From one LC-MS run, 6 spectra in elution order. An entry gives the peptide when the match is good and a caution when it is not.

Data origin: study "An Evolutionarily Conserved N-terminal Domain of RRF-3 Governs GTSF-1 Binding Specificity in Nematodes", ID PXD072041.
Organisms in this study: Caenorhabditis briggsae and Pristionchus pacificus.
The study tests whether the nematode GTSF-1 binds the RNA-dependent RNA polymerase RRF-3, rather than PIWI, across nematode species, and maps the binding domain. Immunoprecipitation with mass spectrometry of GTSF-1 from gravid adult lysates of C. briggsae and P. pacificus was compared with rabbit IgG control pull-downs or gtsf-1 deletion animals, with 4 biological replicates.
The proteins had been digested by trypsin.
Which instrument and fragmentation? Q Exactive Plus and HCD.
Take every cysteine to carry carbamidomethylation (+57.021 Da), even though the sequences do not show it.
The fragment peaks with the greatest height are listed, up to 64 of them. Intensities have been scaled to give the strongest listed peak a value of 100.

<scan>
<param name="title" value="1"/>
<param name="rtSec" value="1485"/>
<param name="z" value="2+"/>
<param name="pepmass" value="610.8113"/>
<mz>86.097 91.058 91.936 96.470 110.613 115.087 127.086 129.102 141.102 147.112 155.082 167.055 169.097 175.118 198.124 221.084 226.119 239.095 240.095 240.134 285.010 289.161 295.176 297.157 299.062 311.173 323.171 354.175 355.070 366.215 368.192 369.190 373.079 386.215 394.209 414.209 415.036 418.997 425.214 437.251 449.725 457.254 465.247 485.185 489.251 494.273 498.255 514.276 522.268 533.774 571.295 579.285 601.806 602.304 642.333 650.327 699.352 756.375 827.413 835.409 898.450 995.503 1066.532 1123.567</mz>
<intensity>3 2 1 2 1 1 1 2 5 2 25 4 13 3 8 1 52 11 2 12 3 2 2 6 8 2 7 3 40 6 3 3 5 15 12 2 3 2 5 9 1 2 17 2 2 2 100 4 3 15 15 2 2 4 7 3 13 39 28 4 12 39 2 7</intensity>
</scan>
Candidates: {"PGAPAAGGAGGAPGGR": "99%"}
Monoisotopic mass: 1219.6058 Da
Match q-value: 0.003
Observed mass: 1219.608 Da
Peak identities: a2 127.086; AP-CO internal 141.102; b2 155.082; AP internal 169.097; y1 175.118; a3 198.124; b3 226.119; APA internal 240.134; y3 289.161; a4 295.176; GAPA internal 297.157; APAA internal 311.173; b4 323.171; PAAGG internal 354.175; a5 366.215; y4-NH3 369.190; y4 386.215; b5 394.209; y11++ 414.209; PAAGGA internal 425.214; a6 437.251; y12++ 449.725; y5 457.254; b6 465.247; a7 494.273; y13++ 498.255; y6 514.276; b7 522.268; y14++ 533.774; y7 571.295; b8 579.285; prec-H2O++ 601.806; y8 642.333; b9 650.327; y9 699.352; y10 756.375; y11 827.413; b12 835.409; y12 898.450; y13 995.503; y14 1066.532; y15 1123.567

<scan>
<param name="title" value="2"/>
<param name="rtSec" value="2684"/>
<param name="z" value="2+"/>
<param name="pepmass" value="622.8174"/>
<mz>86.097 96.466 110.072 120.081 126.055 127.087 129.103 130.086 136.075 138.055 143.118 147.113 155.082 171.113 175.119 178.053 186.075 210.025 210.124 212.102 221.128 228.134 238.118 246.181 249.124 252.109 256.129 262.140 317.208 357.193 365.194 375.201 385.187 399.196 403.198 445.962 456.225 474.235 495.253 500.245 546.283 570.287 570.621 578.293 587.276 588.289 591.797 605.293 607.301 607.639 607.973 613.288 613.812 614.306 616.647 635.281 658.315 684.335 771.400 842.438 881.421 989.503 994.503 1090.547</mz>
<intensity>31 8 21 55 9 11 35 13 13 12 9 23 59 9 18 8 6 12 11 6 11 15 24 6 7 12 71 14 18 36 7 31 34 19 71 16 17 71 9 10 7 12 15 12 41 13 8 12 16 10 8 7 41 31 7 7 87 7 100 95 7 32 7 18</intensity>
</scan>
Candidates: {"[Delta:H(2)C(2)]-AGTFALASTHDK": "85%"}
Monoisotopic mass: 1243.6197 Da
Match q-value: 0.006
Observed mass: 1243.620 Da
Peak identities: imm. L/I 86.097; imm. H 110.072; imm. F 120.081; a2 127.087; y1-H2O 129.103; y1-NH3 130.086; y1 147.113; b2 155.082; TF-CO internal 221.128; a3 228.134; b3-H2O 238.118; TF internal 249.124; b3 256.129; y2 262.140; a4 375.201; b4-H2O 385.187; y3 399.196; b4 403.198; b5-H2O 456.225; b5 474.235; y9++ 495.253; y4 500.245; y5 587.276; prec-H2O++ 613.812; prec-NH3++ 614.306; y6 658.315; y7 771.400; y8 842.438; y9 989.503; y10 1090.547

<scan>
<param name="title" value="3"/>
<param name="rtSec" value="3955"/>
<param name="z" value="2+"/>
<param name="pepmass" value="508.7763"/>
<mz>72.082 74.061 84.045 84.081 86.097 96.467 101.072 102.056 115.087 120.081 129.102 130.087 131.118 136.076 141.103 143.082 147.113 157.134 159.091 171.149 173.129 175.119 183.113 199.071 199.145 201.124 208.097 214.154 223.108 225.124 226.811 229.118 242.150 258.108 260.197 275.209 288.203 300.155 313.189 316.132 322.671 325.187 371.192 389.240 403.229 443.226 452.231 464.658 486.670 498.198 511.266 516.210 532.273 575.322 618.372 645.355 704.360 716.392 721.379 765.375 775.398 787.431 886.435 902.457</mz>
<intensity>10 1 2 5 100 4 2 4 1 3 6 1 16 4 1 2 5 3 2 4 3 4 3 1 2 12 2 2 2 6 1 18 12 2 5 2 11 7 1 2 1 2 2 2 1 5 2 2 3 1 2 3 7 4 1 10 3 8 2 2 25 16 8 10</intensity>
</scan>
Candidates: {"LDAALEDLR picked at isotope +1": "99%"}
Monoisotopic mass: 1014.5346 Da
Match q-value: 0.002
Observed mass: 1015.538 Da (M+1 peak)
Peak identities: imm. E-H2O 84.045; imm. L/I 86.097; imm. E 102.056; AA-CO internal 115.087; AA internal 143.082; y1 175.119; a2 201.124; b2 229.118; DAA internal 258.108; y2 288.203; b3 300.155; b4 371.192; y3 403.229; y4 532.273; y5 645.355; y6 716.392; y7 787.431; y8 902.457

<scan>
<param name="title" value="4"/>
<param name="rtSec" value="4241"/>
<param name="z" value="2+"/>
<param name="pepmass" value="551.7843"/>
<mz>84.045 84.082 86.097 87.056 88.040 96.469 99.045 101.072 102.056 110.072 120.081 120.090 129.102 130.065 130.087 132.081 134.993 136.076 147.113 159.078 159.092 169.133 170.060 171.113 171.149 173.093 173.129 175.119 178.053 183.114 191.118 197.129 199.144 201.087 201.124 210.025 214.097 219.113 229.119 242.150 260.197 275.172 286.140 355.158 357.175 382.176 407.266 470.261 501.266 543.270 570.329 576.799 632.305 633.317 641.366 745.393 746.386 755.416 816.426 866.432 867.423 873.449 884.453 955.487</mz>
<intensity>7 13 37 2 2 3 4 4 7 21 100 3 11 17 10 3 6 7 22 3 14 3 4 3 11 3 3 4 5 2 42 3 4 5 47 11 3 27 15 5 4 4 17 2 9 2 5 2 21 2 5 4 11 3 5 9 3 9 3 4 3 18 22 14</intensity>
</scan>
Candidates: {"DLGALMPEQK picked at isotope +1": "99%"}
Monoisotopic mass: 1100.5536 Da
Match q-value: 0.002
Observed mass: 1101.554 Da (M+1 peak)
Peak identities: imm. E-H2O 84.045; imm. K-NH3 84.082; imm. L/I 86.097; a1 88.040; imm. Q 101.072; imm. E 102.056; y1-H2O 129.102; y1-NH3 130.087; y1 147.113; a2 201.124; b2 229.119; LGA internal 242.150; y2 275.172; b3 286.140; PEQ internal 355.158; b4 357.175; b5 470.261; y4 501.266; y5 632.305; y6 745.393; y7 816.426; y8 873.449

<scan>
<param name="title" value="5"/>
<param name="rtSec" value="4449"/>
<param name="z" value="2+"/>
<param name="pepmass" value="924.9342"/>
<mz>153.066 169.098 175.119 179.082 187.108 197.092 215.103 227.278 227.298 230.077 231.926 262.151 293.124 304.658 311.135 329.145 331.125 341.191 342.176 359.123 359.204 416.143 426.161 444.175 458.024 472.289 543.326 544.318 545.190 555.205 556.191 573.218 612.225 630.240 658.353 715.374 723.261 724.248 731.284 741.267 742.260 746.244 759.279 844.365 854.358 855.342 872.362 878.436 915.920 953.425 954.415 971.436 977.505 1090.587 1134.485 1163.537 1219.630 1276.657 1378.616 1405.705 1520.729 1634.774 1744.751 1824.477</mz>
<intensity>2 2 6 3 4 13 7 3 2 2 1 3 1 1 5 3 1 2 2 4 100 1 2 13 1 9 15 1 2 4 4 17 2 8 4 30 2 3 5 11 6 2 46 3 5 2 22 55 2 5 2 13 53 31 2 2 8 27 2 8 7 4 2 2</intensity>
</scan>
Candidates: {"[Acetyl]-ATNDEGEIVYGDAIPSR": "40%"}
Observed mass: 1847.854 Da
Peak identities: y1 175.119; a2 187.108; b2-H2O 197.092; b2 215.103; ND internal 230.077; y2 262.151; b3-H2O 311.135; b3 329.145; TND internal 331.125; y3-H2O 341.191; y3-NH3 342.176; NDE internal 359.123; y3 359.204; NDEG internal 416.143; b4-H2O 426.161; b4 444.175; y4 472.289; y5 543.326; b5-H2O 555.205; b5-NH3 556.191; b5 573.218; b6-H2O 612.225; b6 630.240; y6 658.353; y7 715.374; a7 731.284; b7-H2O 741.267; b7-NH3 742.260; b7 759.279; a8 844.365; b8-H2O 854.358; b8-NH3 855.342; b8 872.362; y8 878.436; prec-H2O++ 915.920; b9-H2O 953.425; b9-NH3 954.415; b9 971.436; y9 977.505; y10 1090.587; b10 1134.485; y11 1219.630; y12 1276.657; y13 1405.705; y14 1520.729; y15 1634.774

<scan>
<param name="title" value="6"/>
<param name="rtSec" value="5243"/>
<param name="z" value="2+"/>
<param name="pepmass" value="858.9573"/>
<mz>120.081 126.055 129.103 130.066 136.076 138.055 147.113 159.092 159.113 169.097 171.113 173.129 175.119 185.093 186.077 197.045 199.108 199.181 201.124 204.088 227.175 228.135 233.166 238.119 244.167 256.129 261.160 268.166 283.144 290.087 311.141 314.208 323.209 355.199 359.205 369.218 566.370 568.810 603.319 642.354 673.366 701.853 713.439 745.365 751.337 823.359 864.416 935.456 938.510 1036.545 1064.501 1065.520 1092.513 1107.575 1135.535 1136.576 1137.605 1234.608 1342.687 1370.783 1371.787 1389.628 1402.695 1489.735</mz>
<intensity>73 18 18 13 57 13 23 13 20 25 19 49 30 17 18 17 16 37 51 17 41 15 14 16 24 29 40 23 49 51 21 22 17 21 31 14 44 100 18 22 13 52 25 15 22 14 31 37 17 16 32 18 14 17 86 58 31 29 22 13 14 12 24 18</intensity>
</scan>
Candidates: {"LLSPAVAEALEDNFAR picked at isotope +1": "99%"}
Monoisotopic mass: 1714.8890 Da
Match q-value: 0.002
Observed mass: 1715.900 Da (M+1 peak)
Peak identities: imm. F 120.081; y1 175.119; a2 199.181; b2 227.175; SPA-H2O internal 238.119; SPA internal 256.129; PAV internal 268.166; b3 314.208; SPAV internal 355.199; y13++ 701.853; y14++ 745.365; y6 751.337; y7 864.416; y8 935.456; y9 1064.501; y10 1135.535; y11 1234.608; y13 1402.695; y14 1489.735